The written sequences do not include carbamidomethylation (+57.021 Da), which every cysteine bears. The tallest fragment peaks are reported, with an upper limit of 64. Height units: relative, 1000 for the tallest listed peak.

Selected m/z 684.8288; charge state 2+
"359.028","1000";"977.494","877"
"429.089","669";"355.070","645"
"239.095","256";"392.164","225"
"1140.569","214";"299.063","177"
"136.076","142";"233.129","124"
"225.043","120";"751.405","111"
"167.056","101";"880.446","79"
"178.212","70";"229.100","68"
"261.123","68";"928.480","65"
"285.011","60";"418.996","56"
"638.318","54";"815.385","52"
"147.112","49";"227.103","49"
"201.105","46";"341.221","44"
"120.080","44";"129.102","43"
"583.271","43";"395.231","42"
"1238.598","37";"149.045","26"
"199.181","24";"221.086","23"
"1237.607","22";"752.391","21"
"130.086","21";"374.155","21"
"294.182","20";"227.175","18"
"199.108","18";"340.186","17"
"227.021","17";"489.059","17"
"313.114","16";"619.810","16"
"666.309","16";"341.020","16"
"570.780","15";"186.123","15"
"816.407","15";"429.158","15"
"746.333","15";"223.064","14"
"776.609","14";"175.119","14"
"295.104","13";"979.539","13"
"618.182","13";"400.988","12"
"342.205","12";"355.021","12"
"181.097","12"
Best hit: MPYPELGADTFK
Confidence: 99%
Modified residues: none; Formula: C63H93N13O19S; Mass error: -0.1 ppm; Source protein: Rho guanine nucleotide exchange factor 10 (LOC113498649, A0A7E5W1P5); Residues: 487-498; Taxon: Trichoplusia ni; Residues whose order the peaks leave open: G7-D9
Ion assignments:
147.112 y1
294.182 y2
395.231 y3
638.318 y6
751.405 y7
880.446 y8
977.494 y9
1140.569 y10
570.780 y10 2+
1237.607 y11
229.100 b2
392.164 b3
129.102 y1-H2O
130.086 y1-NH3
374.155 b3-H2O
201.105 a2
340.186 int(PEL)
583.271 int(PELGAD)
120.080 immonium F
136.076 immonium Y

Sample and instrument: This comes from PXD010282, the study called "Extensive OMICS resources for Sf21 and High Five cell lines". The study covers Spodoptera frugiperda and Trichoplusia ni. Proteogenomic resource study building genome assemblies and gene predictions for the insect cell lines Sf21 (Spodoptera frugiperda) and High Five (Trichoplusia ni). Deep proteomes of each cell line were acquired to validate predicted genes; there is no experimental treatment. Sample details: strain: High Five; material: cells; extract: tryptic peptides, high pH reversed-phase prefractionated; method: MaxQuant Andromeda peak list, HCD FTMS. Digestion was done with trypsin. The software merged each recognised isotope cluster into one peak at charge 1.